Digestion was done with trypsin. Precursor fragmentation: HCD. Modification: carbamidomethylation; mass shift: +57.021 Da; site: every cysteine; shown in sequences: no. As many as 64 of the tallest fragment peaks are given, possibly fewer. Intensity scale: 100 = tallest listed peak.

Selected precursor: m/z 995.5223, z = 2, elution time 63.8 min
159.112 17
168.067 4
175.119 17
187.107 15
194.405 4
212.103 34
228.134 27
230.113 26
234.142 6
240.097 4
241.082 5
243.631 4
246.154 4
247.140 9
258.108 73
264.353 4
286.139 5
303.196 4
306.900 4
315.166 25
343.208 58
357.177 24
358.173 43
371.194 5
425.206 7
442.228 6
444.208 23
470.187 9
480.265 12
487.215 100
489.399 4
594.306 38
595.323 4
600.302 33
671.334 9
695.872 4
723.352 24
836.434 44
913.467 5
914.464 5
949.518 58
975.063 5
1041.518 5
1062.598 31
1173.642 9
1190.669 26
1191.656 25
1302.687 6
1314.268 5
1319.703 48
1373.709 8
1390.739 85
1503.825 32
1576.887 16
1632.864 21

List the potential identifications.
(+43.01)-SVQEIAEQLLLENHPAR (prob. 99%)

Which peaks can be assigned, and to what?
175.119 (y1+); 212.103 (b2-H2O+); 228.134 (VQ internal); 230.113 (b2+); 240.097 (QE-H2O internal); 246.154 (y2+); 258.108 (QE internal); 343.208 (y3+); 357.177 (VQE internal); 358.173 (b3+); 371.194 (QEI internal); 442.228 (QEIA internal); 470.187 (b4-NH3+); 480.265 (y4+); 487.215 (b4+); 594.306 (y5+); 600.302 (b5+); 671.334 (b6+); 695.872 (y12++); 723.352 (y6+); 836.434 (y7+); 949.518 (y8+); 1041.518 (b9+); 1062.598 (y9+); 1173.642 (y10-NH3+); 1190.669 (y10+); 1302.687 (y11-NH3+); 1319.703 (y11+); 1373.709 (y12-NH3+); 1390.739 (y12+); 1503.825 (y13+); 1632.864 (y14+)

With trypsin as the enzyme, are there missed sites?
There are none.

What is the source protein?
Dystonin (DST, Q03001), residues 757 to 773.

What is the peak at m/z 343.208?
m/z 343.208: y3+, the last 3 residues (PAR), charge 1+.